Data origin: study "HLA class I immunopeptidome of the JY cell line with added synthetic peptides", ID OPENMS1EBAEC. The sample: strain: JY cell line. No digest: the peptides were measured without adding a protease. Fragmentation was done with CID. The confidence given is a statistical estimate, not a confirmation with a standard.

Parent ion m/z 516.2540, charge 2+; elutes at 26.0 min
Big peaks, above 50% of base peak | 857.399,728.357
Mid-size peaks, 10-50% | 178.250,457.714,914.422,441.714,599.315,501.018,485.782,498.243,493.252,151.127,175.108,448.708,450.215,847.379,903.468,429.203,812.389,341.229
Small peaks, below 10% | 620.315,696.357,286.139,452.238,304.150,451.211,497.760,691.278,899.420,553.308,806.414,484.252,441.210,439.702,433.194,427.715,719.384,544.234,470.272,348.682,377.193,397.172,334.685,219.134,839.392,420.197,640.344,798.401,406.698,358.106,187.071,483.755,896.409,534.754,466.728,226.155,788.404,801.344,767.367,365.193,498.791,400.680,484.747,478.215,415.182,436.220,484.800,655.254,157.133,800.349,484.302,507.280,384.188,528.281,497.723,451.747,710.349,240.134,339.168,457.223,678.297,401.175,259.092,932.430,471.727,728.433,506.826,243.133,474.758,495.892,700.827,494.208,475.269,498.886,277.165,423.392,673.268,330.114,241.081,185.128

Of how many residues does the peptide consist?
9 residues.

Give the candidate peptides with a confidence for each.
* ALREEEEGV: confident

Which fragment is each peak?
y2 at 175.108 | y3 at 304.150 | y4 at 433.194 | y6 at 691.278 | y7 at 847.379 | b2 at 185.128 | b3 at 341.229 | b4 at 470.272 | b5 at 599.315 | b6 at 728.357 | b7 at 857.399 | b7(2+) at 429.203 | b8 at 914.422 | b8(2+) at 457.714 | y3-H2O at 286.139 | y4-H2O at 415.182 | y6-H2O at 673.268 | y8-H2O(2+) at 471.727 | b6-H2O at 710.349 | b7-H2O at 839.392 | b7-H2O(2+) at 420.197 | b8-H2O at 896.409 | b8-H2O(2+) at 448.708 | a2 at 157.133 | internal EG at 187.071 | internal EE-H2O at 241.081 | internal EE at 259.092 | internal LREE at 528.281 | internal REEE at 544.234